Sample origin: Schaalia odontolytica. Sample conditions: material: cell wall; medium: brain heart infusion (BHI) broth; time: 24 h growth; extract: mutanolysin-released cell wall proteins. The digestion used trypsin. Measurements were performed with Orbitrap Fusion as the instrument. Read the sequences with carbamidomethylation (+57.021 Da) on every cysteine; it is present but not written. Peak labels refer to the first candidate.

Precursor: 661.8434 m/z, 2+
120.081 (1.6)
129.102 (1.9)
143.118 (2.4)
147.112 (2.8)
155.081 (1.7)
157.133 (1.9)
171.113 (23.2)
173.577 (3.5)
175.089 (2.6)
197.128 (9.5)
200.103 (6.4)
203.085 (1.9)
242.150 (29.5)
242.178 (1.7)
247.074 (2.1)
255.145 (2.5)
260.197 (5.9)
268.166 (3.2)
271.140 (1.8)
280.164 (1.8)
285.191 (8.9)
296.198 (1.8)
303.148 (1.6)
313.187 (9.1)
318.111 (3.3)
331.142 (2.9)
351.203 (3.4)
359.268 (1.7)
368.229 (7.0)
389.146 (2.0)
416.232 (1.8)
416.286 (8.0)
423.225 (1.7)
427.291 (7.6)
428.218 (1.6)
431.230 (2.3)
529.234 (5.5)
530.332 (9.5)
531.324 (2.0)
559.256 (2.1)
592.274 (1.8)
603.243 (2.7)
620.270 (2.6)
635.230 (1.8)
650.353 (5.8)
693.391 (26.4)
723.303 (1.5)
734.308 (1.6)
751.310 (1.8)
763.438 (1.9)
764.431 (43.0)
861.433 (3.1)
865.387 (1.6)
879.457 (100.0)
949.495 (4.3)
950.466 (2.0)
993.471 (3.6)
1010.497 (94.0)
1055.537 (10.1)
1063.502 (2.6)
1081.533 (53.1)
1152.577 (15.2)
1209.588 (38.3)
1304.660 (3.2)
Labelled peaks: y1 +K (147.11), y2 +L (260.20), y3 +V (359.27), y4 +G (416.29), y5 +N (530.33), y6 +Y (693.39), y7 +A (764.43), y8 +D (879.46), y9 +M (1010.50), y10 +A (1081.53), y11 +A (1152.58), y12 +G (1209.59), b2 +LG (171.11), b3 +A (242.15), b4 +A (313.19), b6 +MD (559.26), y1-H2O (129.10), y8-H2O^2 (431.23), y9-NH3 (993.47), a2 (143.12), a4 (285.19), AM-CO internal (175.09), GAA internal (200.10), AM internal (203.09), MD internal (247.07), NGV internal (271.14), AMD internal (318.11), GAAM internal (331.14), AAMD internal (389.15)
Hits:
1) LGAAMDAYNGVLK, 99%
Modified residues: none; Chemical formula: C58H95N15O18S; Precursor error: +1.7 ppm; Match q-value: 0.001; Order taken from the database: none